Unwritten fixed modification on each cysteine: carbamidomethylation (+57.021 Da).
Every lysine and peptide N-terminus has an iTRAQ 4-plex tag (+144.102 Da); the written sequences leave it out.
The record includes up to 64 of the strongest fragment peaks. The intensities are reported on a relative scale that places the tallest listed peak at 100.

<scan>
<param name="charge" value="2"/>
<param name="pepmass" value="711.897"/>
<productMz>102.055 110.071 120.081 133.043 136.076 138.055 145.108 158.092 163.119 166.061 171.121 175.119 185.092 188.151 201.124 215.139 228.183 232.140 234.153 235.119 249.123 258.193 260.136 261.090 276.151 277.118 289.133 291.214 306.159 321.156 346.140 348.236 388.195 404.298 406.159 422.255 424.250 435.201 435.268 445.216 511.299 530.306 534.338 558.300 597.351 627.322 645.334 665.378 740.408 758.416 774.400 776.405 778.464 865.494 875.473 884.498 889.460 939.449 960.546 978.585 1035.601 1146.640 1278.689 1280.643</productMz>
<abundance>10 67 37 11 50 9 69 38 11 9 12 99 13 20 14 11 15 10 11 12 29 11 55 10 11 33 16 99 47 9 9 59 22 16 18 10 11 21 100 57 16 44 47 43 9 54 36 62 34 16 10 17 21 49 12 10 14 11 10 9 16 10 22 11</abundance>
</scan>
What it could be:
  DQGLSIMVSGK (confident)
Mods: only the fixed ones | Formula: C55[13C]6H107N15[15N]2O19S | Calculated monoisotopic mass: 1421.7792 Da | Intensity explained: 54% | Source protein: Vigilin (Hdlbp, Q8VDJ3) | Order not shown by the fragments: none
Annotation:
145.108 → cleaved tag
201.124 → int LS
232.140 → a1
260.136 → b1
291.214 → y1
348.236 → y2
388.195 → b2
424.250 → y7-H2O²⁺
435.268 → y3
445.216 → b3
530.306 → a4
534.338 → y4
558.300 → b4
627.322 → b5-H2O
645.334 → b5
665.378 → y5
740.408 → b6-H2O
758.416 → b6
778.464 → y6
865.494 → y7
889.460 → b7
978.585 → y8
1035.601 → y9
1146.640 → y10-NH3

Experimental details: Species: Mus musculus. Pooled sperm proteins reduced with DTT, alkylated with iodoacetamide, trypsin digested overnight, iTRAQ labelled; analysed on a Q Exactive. Sample conditions: material: sperm; itraq mix: Cmtm4 knockout and wild type. The proteins were cleaved with trypsin. Mass spectrometer used: Q Exactive.